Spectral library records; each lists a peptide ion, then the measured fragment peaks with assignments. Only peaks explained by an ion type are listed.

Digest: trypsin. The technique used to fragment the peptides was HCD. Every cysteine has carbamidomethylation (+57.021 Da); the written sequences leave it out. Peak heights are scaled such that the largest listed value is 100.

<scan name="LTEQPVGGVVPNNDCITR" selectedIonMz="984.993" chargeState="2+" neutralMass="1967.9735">
<Mz>187.144 197.128 215.140 231.098 240.099 258.109 311.171 326.171 344.180 359.157 410.242 454.231 472.240 509.310 549.282 668.356 749.378 804.402 972.429 989.444 1088.517 1187.575 1244.604 1301.621 1400.700 1497.752</Mz>
<y>7.3 16.1 16.3 6.6 11.2 11.2 6.9 13.8 5.1 11.1 17.8 6.3 6.9 12.8 13.4 5.4 10.7 6.8 7.4 100.0 27.1 6.9 18.9 40.1 6.9 57.2</y>
<assignment>"a2+" "b2-H2O+" "b2+" "int TE" "int EQ-H2O" "int EQ" "int VPN" "b3-H2O+" "b3+" "int TEQ" "int VVPN" "b4-H2O+" "b4+" "int PVGGVV" "y4+" "b6+" "y14++" "y15-H2O++" "y8-NH3+" "y8+" "y9+" "y10+" "y11+" "y12+" "y13+" "y14+"</assignment>
</scan>
How sure: secure, 99%

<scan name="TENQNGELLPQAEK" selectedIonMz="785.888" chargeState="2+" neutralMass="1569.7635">
<Mz>203.102 226.119 231.097 243.109 258.143 276.156 297.156 345.140 347.190 426.200 473.197 475.254 554.289 572.303 685.382 798.470 927.509 984.532 1098.584</Mz>
<y>15.5 6.5 18.9 9.1 3.7 5.5 5.3 5.2 16.6 11.5 5.3 3.2 5.4 100.0 16.8 12.1 3.3 16.4 12.3</y>
<assignment>"a2+" "int PQ" "b2+" "int NQ" "y2-H2O+" "y2+" "int PQA" "b3+" "y3+" "int PQAE" "b4+" "y4+" "y5-H2O+" "y5+" "y6+" "y7+" "y8+" "y9+" "y10+"</assignment>
</scan>
How sure: secure, 99%

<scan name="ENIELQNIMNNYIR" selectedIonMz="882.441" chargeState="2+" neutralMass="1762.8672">
<Mz>244.098 679.341 810.394 1037.523 1165.582 1278.658 1407.696</Mz>
<y>50.1 42.0 93.0 73.0 100.0 63.0 72.7</y>
<assignment>"b2+" "y5+" "y6+" "y8+" "y9+" "y10+" "y11+"</assignment>
</scan>
How sure: secure, 99%

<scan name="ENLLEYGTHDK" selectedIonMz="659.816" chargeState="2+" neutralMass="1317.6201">
<Mz>147.113 226.082 244.093 339.166 357.177 399.198 500.245 557.266 720.335 831.361 849.377 962.452 1075.540</Mz>
<y>27.8 81.7 100.0 27.5 42.8 33.3 24.8 68.1 84.8 39.4 97.7 67.9 31.7</y>
<assignment>"y1+" "b2-H2O+" "b2+" "b3-H2O+" "b3+" "y3+" "y4+" "y5+" "y6+" "y7-H2O+" "y7+" "y8+" "y9+"</assignment>
</scan>
How sure: secure, 99%